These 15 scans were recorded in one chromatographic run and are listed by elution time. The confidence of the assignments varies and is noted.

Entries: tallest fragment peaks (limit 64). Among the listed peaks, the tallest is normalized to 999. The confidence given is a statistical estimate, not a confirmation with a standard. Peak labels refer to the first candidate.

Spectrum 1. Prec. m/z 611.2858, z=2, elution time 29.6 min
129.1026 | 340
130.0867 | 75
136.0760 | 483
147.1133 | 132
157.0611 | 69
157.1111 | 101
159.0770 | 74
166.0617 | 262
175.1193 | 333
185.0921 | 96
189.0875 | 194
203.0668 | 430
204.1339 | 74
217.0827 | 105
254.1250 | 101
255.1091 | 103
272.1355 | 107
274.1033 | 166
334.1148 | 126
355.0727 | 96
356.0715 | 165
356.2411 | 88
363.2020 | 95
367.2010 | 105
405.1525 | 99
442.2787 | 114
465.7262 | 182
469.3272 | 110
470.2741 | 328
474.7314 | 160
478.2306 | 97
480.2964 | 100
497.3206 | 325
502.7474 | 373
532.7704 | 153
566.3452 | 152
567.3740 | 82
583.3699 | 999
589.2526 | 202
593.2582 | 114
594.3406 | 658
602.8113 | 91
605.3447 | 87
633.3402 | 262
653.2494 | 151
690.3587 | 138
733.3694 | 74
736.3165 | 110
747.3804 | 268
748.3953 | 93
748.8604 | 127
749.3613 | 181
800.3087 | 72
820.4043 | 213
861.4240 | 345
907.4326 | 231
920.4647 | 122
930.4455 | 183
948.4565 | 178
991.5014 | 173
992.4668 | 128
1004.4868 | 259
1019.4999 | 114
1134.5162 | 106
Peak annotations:
175.1193  y1
189.0875  a2
217.0827  b2
502.7474  y9++
733.3694  y6
820.4043  y7
907.4326  y8
1004.4868  y9
Peptide candidates:
1. SEPSSC(+57.02)TTPVR selected as M+1 - 0.99
Order taken from the database: S1-E2, C6-V10

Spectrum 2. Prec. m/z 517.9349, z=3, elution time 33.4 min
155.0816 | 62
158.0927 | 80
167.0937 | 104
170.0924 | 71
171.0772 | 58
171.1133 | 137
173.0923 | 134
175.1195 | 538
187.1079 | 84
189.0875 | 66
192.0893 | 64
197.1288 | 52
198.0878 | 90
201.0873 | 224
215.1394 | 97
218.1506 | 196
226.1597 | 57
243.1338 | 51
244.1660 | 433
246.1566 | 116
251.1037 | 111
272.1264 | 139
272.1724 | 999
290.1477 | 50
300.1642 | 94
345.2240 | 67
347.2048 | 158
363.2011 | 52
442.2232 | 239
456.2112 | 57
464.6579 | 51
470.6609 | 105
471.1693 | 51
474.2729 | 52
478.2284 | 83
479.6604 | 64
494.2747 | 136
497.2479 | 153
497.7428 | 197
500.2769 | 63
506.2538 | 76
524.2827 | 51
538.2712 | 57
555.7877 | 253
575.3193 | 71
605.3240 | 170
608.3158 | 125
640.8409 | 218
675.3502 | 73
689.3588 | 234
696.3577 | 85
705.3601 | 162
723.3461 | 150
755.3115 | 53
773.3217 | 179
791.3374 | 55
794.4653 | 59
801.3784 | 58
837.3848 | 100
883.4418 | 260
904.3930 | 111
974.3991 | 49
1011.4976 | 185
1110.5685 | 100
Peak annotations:
158.0927  y1-NH3
175.1195  y1
272.1264  b3
345.2240  y3
474.2729  y4
497.2479  y8-H2O++
497.7428  y8-NH3++
506.2538  y8++
555.7877  y9++
575.3193  y5
605.3240  y10++
640.8409  y11++
689.3588  y6
696.3577  y12-H2O++
705.3601  y12++
883.4418  y7
1011.4976  y8
1110.5685  y9
Peptide candidates:
1. AAEAVVQH(+57.02)NTEAVR - 0.90
Order taken from the database: A12-V13

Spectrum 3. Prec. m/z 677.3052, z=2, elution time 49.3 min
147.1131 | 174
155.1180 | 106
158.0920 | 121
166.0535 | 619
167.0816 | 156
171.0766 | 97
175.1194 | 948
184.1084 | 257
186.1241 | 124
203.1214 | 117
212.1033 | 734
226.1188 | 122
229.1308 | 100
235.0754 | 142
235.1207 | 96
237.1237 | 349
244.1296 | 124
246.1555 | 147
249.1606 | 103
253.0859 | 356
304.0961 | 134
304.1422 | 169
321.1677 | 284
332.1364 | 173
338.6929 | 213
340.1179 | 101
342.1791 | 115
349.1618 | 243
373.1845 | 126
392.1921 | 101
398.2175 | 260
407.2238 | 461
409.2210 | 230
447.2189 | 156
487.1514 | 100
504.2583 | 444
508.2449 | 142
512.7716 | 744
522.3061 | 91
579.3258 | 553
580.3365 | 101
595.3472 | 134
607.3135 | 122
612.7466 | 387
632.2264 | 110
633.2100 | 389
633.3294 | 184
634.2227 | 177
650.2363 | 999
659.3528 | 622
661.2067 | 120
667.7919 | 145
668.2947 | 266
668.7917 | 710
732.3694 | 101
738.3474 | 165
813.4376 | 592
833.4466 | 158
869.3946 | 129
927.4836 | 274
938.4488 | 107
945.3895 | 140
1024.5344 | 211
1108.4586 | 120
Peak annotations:
158.0920  y1-NH3
175.1194  y1
184.1084  int PN-CO
212.1033  int PN
229.1308  y2-NH3
235.1207  int HP
246.1555  y2
338.6929  y6++
349.1618  int PNH
392.1921  y3-NH3
407.2238  y7++
409.2210  y3
504.2583  y9-NH3++
512.7716  y9++
522.3061  y4
579.3258  y5
659.3528  y6-NH3
661.2067  b6-NH3
668.2947  precursor-H2O++
668.7917  precursor-NH3++
813.4376  y7
927.4836  y8
945.3895  b9
1024.5344  y9
1108.4586  b10
Peptide candidates:
1. C(+39.99)GEPNHPGLYAR - 0.70
2. none of these - 0.30

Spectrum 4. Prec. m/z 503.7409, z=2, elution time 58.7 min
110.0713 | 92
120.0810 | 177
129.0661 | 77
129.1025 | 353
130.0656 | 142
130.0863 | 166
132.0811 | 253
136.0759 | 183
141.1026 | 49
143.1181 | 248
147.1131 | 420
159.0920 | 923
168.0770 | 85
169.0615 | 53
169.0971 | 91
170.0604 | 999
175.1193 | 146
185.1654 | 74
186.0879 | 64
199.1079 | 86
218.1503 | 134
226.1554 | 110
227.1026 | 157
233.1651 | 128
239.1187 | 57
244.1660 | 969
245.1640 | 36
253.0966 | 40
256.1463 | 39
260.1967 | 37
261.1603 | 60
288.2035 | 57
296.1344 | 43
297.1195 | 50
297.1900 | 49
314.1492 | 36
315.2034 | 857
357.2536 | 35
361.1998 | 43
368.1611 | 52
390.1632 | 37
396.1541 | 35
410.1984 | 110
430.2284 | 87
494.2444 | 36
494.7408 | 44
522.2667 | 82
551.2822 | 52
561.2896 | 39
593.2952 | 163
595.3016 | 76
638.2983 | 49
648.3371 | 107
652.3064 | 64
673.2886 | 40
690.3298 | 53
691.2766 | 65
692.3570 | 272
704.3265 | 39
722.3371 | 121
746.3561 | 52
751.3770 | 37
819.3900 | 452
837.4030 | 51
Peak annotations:
129.1025  y1-H2O
130.0863  y1-NH3
136.0759  imm. Y
147.1131  y1
159.0920  imm. W
218.1503  y2
256.1463  a2
297.1900  y3-H2O
315.2034  y3
410.1984  y7++
430.2284  y4
593.2952  y5
673.2886  int PEYDPA
691.2766  b5
704.3265  y6-H2O
722.3371  y6
819.3900  y7
Peptide candidates:
1. WPEYDPAK selected as M+1 - 0.99
Order taken from the database: none

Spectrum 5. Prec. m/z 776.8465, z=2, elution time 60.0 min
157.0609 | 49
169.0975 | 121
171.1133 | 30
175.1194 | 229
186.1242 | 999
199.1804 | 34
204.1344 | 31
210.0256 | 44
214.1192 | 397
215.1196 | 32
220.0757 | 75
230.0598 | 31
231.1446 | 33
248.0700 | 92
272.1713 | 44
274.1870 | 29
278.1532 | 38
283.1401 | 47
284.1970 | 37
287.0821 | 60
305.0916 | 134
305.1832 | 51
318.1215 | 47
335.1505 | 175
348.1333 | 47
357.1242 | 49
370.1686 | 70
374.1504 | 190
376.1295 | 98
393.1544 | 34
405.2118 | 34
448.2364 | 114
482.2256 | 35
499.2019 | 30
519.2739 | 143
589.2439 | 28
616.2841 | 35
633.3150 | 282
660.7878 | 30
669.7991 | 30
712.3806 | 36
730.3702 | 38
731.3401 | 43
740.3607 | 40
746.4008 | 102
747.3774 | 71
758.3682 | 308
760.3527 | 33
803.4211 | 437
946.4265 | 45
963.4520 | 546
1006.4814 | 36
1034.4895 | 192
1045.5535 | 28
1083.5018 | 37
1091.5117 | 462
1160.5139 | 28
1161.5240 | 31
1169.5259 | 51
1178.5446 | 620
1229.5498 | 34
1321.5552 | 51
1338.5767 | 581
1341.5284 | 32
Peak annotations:
171.1133  int GL
175.1194  y1
186.1242  a2
214.1192  b2
220.0757  int C(+57.02)S-CO
230.0598  int C(+57.02)S-H2O
248.0700  int C(+57.02)S
287.0821  int C(+57.02)SG-H2O
305.0916  int C(+57.02)SG
318.1215  y2-NH3
335.1505  y2
357.1242  b3-NH3
374.1504  b3
376.1295  int C(+57.02)SGA
448.2364  y3
482.2256  y8++
519.2739  y4
589.2439  b6
616.2841  y5-NH3
633.3150  y5
660.7878  y12-H2O++
746.4008  y6
803.4211  y7
946.4265  y8-NH3
963.4520  y8
1034.4895  y9
1091.5117  y10
1161.5240  y11-NH3
1178.5446  y11
1321.5552  y12-NH3
1338.5767  y12
Peptide candidates:
1. NVC(+57.02)SGAC(+57.02)GLNALC(+57.02)R selected as M+1 - 0.99
Order taken from the database: N1-V2

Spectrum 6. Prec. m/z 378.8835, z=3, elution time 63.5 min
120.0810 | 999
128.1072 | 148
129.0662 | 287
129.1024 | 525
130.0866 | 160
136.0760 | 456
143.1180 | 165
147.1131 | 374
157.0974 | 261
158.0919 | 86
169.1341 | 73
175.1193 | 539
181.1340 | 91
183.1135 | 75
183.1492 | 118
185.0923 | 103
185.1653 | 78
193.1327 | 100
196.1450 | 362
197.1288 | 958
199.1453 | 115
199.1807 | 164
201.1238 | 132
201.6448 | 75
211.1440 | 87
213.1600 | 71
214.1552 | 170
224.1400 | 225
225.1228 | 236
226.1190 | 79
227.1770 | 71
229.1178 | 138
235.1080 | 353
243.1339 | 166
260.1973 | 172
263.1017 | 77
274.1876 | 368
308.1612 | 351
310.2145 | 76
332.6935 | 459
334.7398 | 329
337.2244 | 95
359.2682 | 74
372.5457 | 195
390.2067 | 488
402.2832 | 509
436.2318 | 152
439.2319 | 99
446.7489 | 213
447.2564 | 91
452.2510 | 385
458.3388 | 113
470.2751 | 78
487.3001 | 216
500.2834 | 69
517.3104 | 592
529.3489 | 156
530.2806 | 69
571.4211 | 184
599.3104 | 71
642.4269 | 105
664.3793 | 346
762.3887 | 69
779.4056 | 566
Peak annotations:
120.0810  imm. F
158.0919  y1-NH3
175.1193  y1
193.1327  y3-NH3++
199.1807  int II-CO
201.1238  int ID-CO
201.6448  y3++
214.1552  a2
224.1400  b2-H2O
225.1228  b2-NH3
227.1770  int II
229.1178  int ID
235.1080  int DF-CO
263.1017  int DF
274.1876  y2
332.6935  y5++
337.2244  b3-H2O
372.5457  precursor-H2O+++
390.2067  y6++
402.2832  y3
446.7489  y7++
452.2510  b4-H2O
500.2834  y4-NH3
517.3104  y4
664.3793  y5
779.4056  y6
Peptide candidates:
1. QIIDFDKVR selected as M+1 - 0.99
Order taken from the database: Q1-I2

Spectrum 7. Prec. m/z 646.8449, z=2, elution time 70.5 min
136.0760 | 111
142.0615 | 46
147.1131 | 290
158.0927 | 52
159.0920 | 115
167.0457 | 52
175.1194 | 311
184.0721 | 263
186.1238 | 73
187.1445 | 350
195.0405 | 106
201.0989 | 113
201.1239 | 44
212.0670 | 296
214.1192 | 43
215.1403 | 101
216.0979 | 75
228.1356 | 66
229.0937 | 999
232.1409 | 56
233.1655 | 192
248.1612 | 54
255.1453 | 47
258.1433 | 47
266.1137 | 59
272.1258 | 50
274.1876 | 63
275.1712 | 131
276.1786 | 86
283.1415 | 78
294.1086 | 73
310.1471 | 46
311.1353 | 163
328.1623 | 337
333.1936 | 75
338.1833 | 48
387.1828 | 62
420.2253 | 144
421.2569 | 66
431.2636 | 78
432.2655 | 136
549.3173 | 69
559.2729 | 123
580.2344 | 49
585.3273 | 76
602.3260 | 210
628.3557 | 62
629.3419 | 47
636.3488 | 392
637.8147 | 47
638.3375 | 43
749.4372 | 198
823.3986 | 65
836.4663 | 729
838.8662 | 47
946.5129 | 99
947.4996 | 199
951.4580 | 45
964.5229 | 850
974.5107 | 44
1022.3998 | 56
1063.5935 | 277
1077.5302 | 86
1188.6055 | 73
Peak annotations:
158.0927  y1-NH3
175.1194  y1
186.1238  int NV-CO
201.0989  a2
201.1239  int SI
212.0670  b2-NH3
214.1192  int NV
216.0979  int QS
228.1356  int VQ
229.0937  b2
274.1876  y2
311.1353  b3-NH3
328.1623  b3
421.2569  y3
549.3173  y4
636.3488  y5
749.4372  y6
836.4663  y7
946.5129  y8-H2O
947.4996  y8-NH3
964.5229  y8
1063.5935  y9
Peptide candidates:
1. NNVQSISQFVR selected as M+1 - 0.99
Order taken from the database: none

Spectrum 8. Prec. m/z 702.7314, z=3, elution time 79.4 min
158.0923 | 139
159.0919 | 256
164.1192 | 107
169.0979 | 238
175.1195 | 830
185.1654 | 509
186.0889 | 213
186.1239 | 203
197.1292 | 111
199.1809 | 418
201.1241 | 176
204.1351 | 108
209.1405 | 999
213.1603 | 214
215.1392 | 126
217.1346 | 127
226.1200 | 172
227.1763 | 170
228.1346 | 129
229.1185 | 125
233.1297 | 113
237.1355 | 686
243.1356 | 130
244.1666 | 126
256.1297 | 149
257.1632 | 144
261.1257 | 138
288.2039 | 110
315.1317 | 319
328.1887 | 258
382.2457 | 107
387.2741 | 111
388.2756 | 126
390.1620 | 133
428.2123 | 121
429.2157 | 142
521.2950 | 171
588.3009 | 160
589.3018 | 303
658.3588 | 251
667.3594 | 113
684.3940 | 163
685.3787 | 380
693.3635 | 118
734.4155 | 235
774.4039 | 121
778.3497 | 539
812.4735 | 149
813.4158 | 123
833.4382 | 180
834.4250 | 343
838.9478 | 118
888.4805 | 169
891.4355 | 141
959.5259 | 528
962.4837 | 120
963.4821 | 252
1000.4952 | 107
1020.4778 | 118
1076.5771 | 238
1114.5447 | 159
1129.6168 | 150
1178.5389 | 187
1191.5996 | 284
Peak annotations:
209.1405  a2
237.1355  b2
693.3635  b6
734.4155  y6
959.5259  y8
1129.6168  y10
Peptide candidates:
1. HVPYPVK(+57.02)VAVPQPYEVVK - 0.25
2. none of these - 0.75

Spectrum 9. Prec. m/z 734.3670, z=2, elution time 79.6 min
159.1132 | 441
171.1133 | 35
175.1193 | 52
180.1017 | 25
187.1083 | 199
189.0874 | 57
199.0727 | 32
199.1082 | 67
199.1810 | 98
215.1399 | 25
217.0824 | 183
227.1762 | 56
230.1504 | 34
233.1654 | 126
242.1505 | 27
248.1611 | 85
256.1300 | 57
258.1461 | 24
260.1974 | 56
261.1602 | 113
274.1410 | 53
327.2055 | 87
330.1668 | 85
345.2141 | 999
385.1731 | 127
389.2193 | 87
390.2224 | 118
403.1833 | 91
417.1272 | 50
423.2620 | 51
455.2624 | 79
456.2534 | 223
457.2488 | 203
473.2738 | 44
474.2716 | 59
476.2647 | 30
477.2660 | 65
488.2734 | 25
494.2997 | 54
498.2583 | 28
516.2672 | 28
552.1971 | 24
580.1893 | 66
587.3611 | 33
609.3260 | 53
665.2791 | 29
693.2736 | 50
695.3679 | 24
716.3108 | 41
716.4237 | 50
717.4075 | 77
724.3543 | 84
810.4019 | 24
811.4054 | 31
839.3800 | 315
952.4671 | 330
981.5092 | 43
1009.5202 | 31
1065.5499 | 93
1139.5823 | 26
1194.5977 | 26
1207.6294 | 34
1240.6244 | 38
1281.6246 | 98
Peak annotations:
159.1132  a2
187.1083  b2
256.1300  b3-H2O
260.1974  y2
274.1410  b3
330.1668  int SEI
385.1731  b4-H2O
403.1833  b4
417.1272  int N(+0.98)DDA
423.2620  y3
488.2734  a5
494.2997  y4
498.2583  b5-H2O
516.2672  b5
609.3260  y5
724.3543  y6
839.3800  y7
952.4671  y8
1065.5499  y9
1194.5977  y10
1281.6246  y11
Peptide candidates:
1. SVSEIIN(+0.98)DDAYLK - 0.99
Order taken from the database: S1-V2, L12-K13

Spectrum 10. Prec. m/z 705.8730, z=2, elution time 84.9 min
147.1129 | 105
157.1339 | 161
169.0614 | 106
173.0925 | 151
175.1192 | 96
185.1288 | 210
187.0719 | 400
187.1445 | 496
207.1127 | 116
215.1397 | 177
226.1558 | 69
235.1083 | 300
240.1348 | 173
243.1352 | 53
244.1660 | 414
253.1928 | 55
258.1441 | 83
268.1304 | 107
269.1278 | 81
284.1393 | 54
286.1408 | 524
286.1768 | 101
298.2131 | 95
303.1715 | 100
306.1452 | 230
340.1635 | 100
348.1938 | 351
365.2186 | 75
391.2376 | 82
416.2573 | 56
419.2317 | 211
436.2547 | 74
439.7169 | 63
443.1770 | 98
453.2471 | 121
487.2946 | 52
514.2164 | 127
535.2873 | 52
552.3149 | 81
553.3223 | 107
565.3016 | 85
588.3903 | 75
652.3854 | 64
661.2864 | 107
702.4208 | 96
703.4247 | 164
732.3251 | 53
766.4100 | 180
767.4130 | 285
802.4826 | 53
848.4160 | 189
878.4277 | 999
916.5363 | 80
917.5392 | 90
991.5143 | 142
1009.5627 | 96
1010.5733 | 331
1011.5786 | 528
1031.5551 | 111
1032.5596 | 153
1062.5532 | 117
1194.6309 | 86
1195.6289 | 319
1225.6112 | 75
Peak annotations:
147.1129  y1
157.1339  a2
185.1288  b2
306.1452  int AYA
348.1938  b3
365.2186  y3
391.2376  a4
419.2317  b4
436.2547  y4
439.7169  y8++
443.1770  int PSEE
514.2164  int PSEEA
565.3016  y5
661.2864  int PSEEAF
878.4277  y8
991.5143  y9
1062.5532  y10
1225.6112  y11
Peptide candidates:
1. LAYALPSEEAFAK selected as M+1 - 0.99
Order taken from the database: L1-A2, P6-E8, F11-A12

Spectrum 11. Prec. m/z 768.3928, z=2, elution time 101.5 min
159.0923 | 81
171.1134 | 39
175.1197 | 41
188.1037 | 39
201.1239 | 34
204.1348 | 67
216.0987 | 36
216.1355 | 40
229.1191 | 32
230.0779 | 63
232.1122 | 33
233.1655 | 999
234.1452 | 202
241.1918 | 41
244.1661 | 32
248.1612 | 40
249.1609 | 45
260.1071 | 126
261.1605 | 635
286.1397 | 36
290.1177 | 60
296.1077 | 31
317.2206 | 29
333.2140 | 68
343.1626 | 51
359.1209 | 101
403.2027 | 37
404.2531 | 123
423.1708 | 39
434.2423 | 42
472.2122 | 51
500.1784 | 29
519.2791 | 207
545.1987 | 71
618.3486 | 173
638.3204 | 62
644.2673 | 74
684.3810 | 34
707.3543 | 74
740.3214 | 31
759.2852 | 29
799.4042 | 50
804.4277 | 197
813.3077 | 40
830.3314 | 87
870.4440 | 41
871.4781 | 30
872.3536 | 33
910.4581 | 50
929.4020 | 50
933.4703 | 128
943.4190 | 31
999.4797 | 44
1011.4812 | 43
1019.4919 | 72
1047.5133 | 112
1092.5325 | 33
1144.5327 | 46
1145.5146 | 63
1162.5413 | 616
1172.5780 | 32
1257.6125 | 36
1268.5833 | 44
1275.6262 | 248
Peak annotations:
159.0923  imm. W
171.1134  int AV
201.1239  int IN(+0.98)-CO
216.1355  y2-H2O
229.1191  int IN(+0.98)
230.0779  int N(+0.98)N
233.1655  a2
234.1452  y2
261.1605  b2
286.1397  int VDA
333.2140  y3
343.1626  int IN(+0.98)N
359.1209  int N(+0.98)NE
404.2531  y4
519.2791  y5
545.1987  int N(+0.98)NEW
618.3486  y6
638.3204  y11++
804.4277  y7
933.4703  y8
1047.5133  y9
1144.5327  y10-H2O
1145.5146  y10-NH3
1162.5413  y10
1257.6125  y11-H2O
1275.6262  y11
Peptide candidates:
1. LFIN(+0.98)NEWVDAVSK - 0.98
Order taken from the database: L1-F2, S12-K13

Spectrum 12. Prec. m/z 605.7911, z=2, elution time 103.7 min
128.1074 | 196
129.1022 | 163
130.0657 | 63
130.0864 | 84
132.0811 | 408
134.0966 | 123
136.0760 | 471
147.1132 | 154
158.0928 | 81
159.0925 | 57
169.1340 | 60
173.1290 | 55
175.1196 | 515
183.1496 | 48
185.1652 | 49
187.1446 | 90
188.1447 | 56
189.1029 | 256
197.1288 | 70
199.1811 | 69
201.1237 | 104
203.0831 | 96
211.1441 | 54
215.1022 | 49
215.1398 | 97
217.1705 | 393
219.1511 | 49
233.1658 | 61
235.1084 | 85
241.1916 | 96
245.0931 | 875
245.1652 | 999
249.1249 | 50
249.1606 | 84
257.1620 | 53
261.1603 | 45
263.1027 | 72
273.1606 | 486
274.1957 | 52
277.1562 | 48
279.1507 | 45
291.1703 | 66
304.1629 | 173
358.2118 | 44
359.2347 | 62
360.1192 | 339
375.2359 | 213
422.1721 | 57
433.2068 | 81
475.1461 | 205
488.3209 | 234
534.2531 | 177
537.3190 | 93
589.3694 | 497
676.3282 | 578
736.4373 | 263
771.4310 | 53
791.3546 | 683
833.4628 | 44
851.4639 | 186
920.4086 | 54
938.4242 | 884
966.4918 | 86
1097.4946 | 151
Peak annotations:
158.0928  y1-NH3
175.1196  y1
245.0931  b2
257.1620  y2-NH3
358.2118  y3-NH3
360.1192  b3
375.2359  y3
475.1461  b4
488.3209  y4
589.3694  y5
736.4373  y6
851.4639  y7
966.4918  y8
Peptide candidates:
1. FN(-17.03)DDFTLTVR - 0.75
2. none of these - 0.25

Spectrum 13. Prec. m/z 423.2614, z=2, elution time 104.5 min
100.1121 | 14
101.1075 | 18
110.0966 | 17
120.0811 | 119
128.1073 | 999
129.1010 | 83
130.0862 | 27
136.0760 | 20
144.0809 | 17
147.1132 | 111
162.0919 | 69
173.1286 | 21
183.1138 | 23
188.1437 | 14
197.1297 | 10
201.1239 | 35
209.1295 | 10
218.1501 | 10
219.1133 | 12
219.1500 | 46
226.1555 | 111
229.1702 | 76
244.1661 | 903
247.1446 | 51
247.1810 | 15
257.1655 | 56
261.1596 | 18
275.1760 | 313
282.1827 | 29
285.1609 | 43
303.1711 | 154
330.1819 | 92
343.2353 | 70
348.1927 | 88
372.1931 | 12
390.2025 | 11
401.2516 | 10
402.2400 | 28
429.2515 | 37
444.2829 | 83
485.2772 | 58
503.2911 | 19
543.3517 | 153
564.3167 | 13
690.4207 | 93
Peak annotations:
101.1075  imm. K
120.0811  imm. F
128.1073  a1
129.1010  y1-H2O
130.0862  y1-NH3
147.1132  y1
173.1286  int VT-CO
183.1138  int VT-H2O
197.1297  int VP
201.1239  int VT
219.1500  int FV-CO
226.1555  y2-H2O
244.1661  y2
247.1446  int FV
275.1760  a2
285.1609  b2-H2O
303.1711  b2
330.1819  int FVT-H2O
343.2353  y3
348.1927  int FVT
402.2400  b3
444.2829  y4
485.2772  b4-H2O
503.2911  b4
543.3517  y5
690.4207  y6
Peptide candidates:
1. (+42.01)-LFVTVPK - 0.85
2. none of these - 0.15
Order taken from the database: none

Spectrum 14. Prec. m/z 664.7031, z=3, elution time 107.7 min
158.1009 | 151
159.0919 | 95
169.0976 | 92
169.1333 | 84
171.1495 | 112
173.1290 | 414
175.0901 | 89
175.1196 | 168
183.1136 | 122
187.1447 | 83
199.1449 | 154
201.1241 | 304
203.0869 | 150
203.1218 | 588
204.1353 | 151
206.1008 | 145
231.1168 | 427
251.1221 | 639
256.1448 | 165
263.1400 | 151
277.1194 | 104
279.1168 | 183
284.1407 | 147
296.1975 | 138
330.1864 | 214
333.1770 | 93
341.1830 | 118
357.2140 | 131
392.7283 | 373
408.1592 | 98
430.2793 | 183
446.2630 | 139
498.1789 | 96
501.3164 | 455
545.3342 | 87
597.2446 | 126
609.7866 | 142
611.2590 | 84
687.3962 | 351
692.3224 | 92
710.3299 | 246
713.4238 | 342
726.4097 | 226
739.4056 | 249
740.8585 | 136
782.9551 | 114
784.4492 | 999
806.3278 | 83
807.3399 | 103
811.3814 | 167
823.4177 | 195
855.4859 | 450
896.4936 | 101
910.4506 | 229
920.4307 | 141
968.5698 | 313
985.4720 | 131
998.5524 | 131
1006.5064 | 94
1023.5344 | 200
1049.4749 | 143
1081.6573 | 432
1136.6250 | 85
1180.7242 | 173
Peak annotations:
159.0919  imm. W
169.0976  int AP
173.1290  a2
175.1196  y1
183.1136  b2-H2O
201.1241  b2
256.1448  int PW-CO
284.1407  int PW
296.1975  b3-H2O
392.7283  y7++
430.2793  y4
498.1789  int AEC(+57.02)H
501.3164  y5
687.3962  y6
739.4056  y13++
784.4492  y7
811.3814  b7
855.4859  y8
910.4506  b8
968.5698  y9
1023.5344  b9
1081.6573  y10
1136.6250  b10
1180.7242  y11
Peptide candidates:
1. VTIAEC(+57.02)HVLLAPWAAALR selected as M+1 - 0.99
Order taken from the database: V1-T2, I3-E5, C6-H7, A15-L17

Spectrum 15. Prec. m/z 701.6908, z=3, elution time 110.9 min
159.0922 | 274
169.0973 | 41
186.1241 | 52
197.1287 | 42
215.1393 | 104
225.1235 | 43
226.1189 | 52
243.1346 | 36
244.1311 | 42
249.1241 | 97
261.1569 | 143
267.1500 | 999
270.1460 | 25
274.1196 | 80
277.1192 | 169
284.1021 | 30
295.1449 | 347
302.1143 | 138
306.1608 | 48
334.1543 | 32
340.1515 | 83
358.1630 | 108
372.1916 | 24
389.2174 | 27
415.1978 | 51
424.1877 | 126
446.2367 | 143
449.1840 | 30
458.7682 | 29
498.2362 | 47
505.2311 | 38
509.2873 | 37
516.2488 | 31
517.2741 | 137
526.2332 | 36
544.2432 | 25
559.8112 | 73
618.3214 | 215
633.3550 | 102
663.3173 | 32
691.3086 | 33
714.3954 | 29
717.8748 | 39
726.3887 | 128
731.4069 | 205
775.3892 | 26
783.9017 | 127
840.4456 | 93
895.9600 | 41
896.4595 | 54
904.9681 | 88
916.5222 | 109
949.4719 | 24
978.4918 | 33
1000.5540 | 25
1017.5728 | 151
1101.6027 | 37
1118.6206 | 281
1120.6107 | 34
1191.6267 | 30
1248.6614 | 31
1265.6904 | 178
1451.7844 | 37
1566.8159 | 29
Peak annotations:
159.0922  imm. W
197.1287  int LT-H2O
215.1393  int LT
225.1235  int EL-H2O
243.1346  int EL
244.1311  y2-NH3
249.1241  int FT
261.1569  y2
267.1500  a2
274.1196  int DW-CO
277.1192  int FE
295.1449  b2
302.1143  int DW
306.1608  int WF-CO
334.1543  int WF
340.1515  int ELD-H2O
358.1630  int ELD
372.1916  y3-NH3
389.2174  y3
415.1978  int LDW
424.1877  b3
446.2367  y4
449.1840  int DWF
458.7682  y8++
505.2311  int FELD
509.2873  y9++
517.2741  y5
544.2432  int ELDW
559.8112  y10++
618.3214  y6
633.3550  y11++
717.8748  y12-NH3++
726.3887  y12++
731.4069  y7
775.3892  y13-NH3++
783.9017  y13++
840.4456  y14++
895.9600  y15-H2O++
896.4595  y15-NH3++
904.9681  y15++
916.5222  y8
978.4918  y16++
1000.5540  y9-NH3
1017.5728  y9
1101.6027  y10-NH3
1118.6206  y10
1248.6614  y11-NH3
1265.6904  y11
1451.7844  y12
Peptide candidates:
1. FFELDWFTTK(+57.02)LTAGQNK - 0.90
Order taken from the database: N16-K17

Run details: The sample derives from Bombyx mori. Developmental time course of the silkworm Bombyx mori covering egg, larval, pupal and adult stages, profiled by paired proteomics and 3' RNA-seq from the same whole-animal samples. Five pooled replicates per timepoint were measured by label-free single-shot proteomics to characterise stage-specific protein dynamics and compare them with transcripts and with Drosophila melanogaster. Digest: trypsin. Peptides were fragmented with HCD and the spectra were recorded on Orbitrap Exploris 480.